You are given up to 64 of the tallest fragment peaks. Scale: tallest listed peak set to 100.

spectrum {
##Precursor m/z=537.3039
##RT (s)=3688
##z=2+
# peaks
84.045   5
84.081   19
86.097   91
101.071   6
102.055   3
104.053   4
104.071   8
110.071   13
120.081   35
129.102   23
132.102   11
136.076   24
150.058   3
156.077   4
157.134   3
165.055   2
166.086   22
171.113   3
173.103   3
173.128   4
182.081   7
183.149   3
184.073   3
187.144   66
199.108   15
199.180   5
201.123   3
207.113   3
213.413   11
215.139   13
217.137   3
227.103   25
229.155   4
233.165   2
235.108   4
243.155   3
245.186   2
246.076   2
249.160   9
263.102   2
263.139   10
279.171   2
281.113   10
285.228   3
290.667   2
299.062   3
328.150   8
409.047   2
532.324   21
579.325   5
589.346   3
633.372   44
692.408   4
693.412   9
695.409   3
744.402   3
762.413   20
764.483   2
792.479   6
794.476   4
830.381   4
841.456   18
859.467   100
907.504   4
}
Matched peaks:
ion	m/z
y_1	166.086
y_2	279.171
y_4	532.324
y_5	633.372
y_6	762.413
y_7	859.467
b_2	215.139
y_6-H2O	744.402
y_7-H2O	841.456
a_2	187.144
internal TP-CO	171.113
internal TP	199.108
internal PE	227.103
internal PET	328.150
imm(E-H2O)	84.045
imm(L/I)	86.097
imm(E)	102.055
imm(F)	120.081
Putative peptide: TLPETPRLF (0.99)
Theoretical neutral mass: 1072.5917 Da
Mass error: +1.4 ppm
Explained intensity: 65%
Cleavages seen: 6 of 8
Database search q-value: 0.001
From protein: NFATC2-interacting protein (NFATC2IP, Q8NCF5)
Protein positions: 257-265
Species: Homo sapiens
Neutral mass: 1072.593 Da
Stretches of unproven order: T1-L2, P6-R7

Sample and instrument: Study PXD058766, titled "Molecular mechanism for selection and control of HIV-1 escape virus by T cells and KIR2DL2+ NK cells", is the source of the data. The study's record names Homo sapiens and Human immunodeficiency virus 1. Sample details: strain: CD4.221-C*12:02; material: B lymphoblastoid cells; treatment: HIV-1 NL4-3 PolV472A infection; genotype: virus Pol V472A mutant; time: 3 days post infection; extract: HLA class I peptides (W6/32 immunoprecipitation); fraction: odd fraction pool. The analysis was done without digesting the sample with a protease. Spectrometer: Q Exactive HF.